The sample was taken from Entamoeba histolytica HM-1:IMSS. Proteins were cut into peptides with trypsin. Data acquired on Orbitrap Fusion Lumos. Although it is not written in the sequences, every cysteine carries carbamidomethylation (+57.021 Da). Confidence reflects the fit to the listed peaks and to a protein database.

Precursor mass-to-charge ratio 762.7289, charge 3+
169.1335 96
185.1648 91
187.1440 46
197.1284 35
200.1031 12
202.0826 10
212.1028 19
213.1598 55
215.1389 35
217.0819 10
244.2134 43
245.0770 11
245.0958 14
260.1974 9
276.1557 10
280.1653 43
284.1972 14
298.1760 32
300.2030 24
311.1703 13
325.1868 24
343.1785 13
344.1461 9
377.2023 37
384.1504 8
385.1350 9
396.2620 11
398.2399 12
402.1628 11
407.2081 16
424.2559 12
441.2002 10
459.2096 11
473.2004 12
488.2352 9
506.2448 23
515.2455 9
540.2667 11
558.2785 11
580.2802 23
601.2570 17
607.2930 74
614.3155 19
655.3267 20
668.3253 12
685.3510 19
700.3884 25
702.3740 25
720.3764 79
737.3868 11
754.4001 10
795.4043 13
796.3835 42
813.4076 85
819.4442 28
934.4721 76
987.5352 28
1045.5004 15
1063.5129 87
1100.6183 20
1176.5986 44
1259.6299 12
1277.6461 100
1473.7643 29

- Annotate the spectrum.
  185.1648 = a2, 187.1440 = int(TL-CO), 200.1031 = int(AQ), 202.0826 = int(NS), 213.1598 = b2, 215.1389 = int(TL), 217.0819 = int(SE), 245.0770 = int(ED), 276.1557 = y2, 280.1653 = int(PVT-H2O), 284.1972 = b3, 298.1760 = int(PVT), 325.1868 = int(QPV), 344.1461 = int(EDV), 377.2023 = y3, 398.2399 = b4, 402.1628 = int(ANSE), 459.2096 = int(TLED), 488.2352 = y4-H2O, 506.2448 = y4, 607.2930 = y5, 614.3155 = b6, 655.3267 = int(PVTLED), 668.3253 = b7-NH3, 685.3510 = b7, 720.3764 = y6, 737.3868 = y13(2+), 795.4043 = b8-H2O, 796.3835 = b8-NH3, 813.4076 = b8, 819.4442 = y7, 934.4721 = y8, 1045.5004 = y9-H2O, 1063.5129 = y9, 1176.5986 = y10, 1259.6299 = y11-H2O, 1277.6461 = y11, 1473.7643 = y13

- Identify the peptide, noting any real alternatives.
    VIANSEAQPVTLEDVLTETEK	firm, 99%
Another precursor seems to contribute: VPNIISSIPEVDLK (2+), giving 197.1284 = b2, 260.1974 = y2, 311.1703 = b3, 424.2559 = b4, 700.3884 = y6, 987.5352 = y9, 1100.6183 = y10